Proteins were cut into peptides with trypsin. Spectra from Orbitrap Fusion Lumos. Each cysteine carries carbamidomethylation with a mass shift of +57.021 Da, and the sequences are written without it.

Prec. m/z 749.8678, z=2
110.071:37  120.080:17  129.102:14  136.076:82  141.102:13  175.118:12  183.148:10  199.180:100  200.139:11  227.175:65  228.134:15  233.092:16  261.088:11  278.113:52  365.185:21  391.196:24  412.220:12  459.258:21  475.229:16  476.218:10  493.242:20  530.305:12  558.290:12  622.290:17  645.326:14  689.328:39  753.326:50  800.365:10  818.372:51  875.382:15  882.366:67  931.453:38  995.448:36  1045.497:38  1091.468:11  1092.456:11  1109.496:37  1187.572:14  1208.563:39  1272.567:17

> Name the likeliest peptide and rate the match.
LLYNLEMEQM[Oxidation]AK
Posterior probability: 0.99

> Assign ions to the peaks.
129.102 y1-H2O
136.076 Imm-Y
199.180 a2
200.139 y2-H2O
227.175 b2
228.134 internal-NL
261.088 internal-EM
278.113 internal-YN
365.185 y3
391.196 internal-LYN
476.218 y4-NH3
493.242 y4
558.290 y5-CH4SO
622.290 y5
689.328 y6-CH4SO
753.326 y6
818.372 y7-CH4SO
882.366 y7
931.453 y8-CH4SO
995.448 y8
1045.497 y9-CH4SO
1092.456 y9-NH3
1109.496 y9
1208.563 y10-CH4SO
1272.567 y10

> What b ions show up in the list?
b2.

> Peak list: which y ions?
y3, y4, y5, y6, y7, y8, y9 and y10.

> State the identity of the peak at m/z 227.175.
That's b2 at m/z 227.175, in other words the first 2 residues (LL), charge 1+.

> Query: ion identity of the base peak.
That's a2 at m/z 199.180, in other words the first 2 residues (LL), charge 1+, minus CO.